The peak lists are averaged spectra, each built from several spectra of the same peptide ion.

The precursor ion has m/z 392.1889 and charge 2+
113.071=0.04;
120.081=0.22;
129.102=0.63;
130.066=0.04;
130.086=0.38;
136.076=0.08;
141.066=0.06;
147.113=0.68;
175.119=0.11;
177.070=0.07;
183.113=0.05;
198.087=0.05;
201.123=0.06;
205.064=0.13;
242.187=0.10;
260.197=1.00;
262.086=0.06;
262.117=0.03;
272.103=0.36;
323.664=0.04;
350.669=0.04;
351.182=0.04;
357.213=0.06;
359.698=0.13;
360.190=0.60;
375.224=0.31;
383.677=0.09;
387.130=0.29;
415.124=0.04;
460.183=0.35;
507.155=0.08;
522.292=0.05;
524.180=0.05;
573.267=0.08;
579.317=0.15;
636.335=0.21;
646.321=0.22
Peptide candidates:
* M[Oxidation]GGFN[Deamidated]LK, 99%
Intensity explained: 78%
Bond coverage: 6 of 6
Protein match: Outer membrane protein X (ompX, P0A917)
Order taken from the database: none
Fragment annotation:
y1 147.113
y2 260.197
y3 375.224
y4 522.292
y5 579.317
y6 636.335
b2 205.064
b3 262.086
b5 524.180
y1-H2O 129.102
y1-NH3 130.086
y2-H2O 242.187
y3-H2O 357.213
b2-CH4SO 141.066
b3-CH4SO 198.087
b5-CH4SO 460.183
b5-NH3 507.155
b6-CH4SO 573.267
a2 177.070
parent-CH4SO^2 360.190
parent-NH3^2 383.677
internal GGF 262.117
imm(F) 120.081

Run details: The sample under study is from Escherichia coli. Fragmentation technique: HCD.